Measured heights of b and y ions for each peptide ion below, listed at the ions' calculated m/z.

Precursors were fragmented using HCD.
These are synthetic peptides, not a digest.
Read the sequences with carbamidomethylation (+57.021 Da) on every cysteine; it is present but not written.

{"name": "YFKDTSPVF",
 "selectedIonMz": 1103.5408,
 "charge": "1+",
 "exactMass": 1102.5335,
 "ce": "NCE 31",
 "mass_to_charge": [311.139, 362.207, 554.261, 655.309, 742.341, 793.409, 938.462],
 "RelativeIntensity": [20.0, 46.0, 61.0, 34.0, 100.0, 37.0, 19.0],
 "ion": ["b2", "y3", "b4", "b5", "b6", "y7", "b8"]}

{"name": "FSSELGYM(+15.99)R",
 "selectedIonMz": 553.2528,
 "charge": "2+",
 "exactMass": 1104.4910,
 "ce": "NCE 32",
 "mass_to_charge": [175.119, 235.108, 271.623, 322.154, 328.165, 436.203, 485.218, 542.239, 655.323, 784.351, 871.398, 958.430],
 "RelativeIntensity": [10.0, 35.0, 2.0, 6.0, 7.0, 1.0, 12.0, 100.0, 62.0, 24.0, 71.0, 46.0],
 "ion": ["y1", "b2", "y4(2+)", "y2", "y5(2+)", "y7(2+)", "y3", "y4", "y5", "b7", "y7", "y8"]}

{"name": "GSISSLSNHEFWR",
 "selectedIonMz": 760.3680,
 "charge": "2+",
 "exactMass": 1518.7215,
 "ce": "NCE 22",
 "mass_to_charge": [175.119, 258.145, 345.177, 361.198, 432.209, 488.225, 508.267, 544.767, 545.293, 588.283, 631.799, 637.309, 688.341, 731.857, 746.368, 774.368, 883.427, 888.411, 975.443, 1012.469, 1088.527, 1159.538, 1175.559, 1262.591, 1345.617],
 "RelativeIntensity": [28.0, 14.0, 21.0, 21.0, 10.0, 5.0, 34.0, 16.0, 13.0, 37.0, 96.0, 30.0, 33.0, 16.0, 9.0, 38.0, 23.0, 32.0, 100.0, 24.0, 33.0, 14.0, 32.0, 41.0, 16.0],
 "ion": ["y1", "b3", "b4", "y2", "b5", "y7(2+)", "y3", "y8(2+)", "b6", "y9(2+)", "y10(2+)", "y4", "y11(2+)", "y12(2+)", "b8", "y5", "b9", "y6", "y7", "b10", "y8", "b11", "y9", "y10", "b12"]}

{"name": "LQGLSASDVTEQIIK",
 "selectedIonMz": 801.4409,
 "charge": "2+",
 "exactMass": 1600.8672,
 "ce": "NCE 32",
 "mass_to_charge": [147.113, 242.150, 260.197, 299.171, 373.281, 412.255, 499.287, 501.340, 570.325, 630.382, 731.430, 744.899, 772.384, 830.498, 871.452, 945.525, 972.500, 1032.557, 1101.542, 1103.594, 1190.626, 1303.710, 1360.732],
 "RelativeIntensity": [13.0, 85.0, 15.0, 100.0, 10.0, 8.0, 3.0, 17.0, 1.0, 9.0, 25.0, 3.0, 2.0, 17.0, 1.0, 17.0, 1.0, 44.0, 5.0, 31.0, 71.0, 9.0, 70.0],
 "ion": ["y1", "b2", "y2", "b3", "y3", "b4", "b5", "y4", "b6", "y5", "y6", "y14(2+)", "b8", "y7", "b9", "y8", "b10", "y9", "b11", "y10", "y11", "y12", "y13"]}

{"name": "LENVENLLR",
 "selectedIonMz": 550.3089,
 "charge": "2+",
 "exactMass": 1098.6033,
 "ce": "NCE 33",
 "mass_to_charge": [175.119, 243.134, 288.203, 357.177, 401.287, 515.330, 644.373, 743.441, 857.484, 986.527],
 "RelativeIntensity": [25.0, 28.0, 8.0, 18.0, 6.0, 22.0, 57.0, 28.0, 100.0, 21.0],
 "ion": ["y1", "b2", "y2", "b3", "y3", "y4", "y5", "y6", "y7", "y8"]}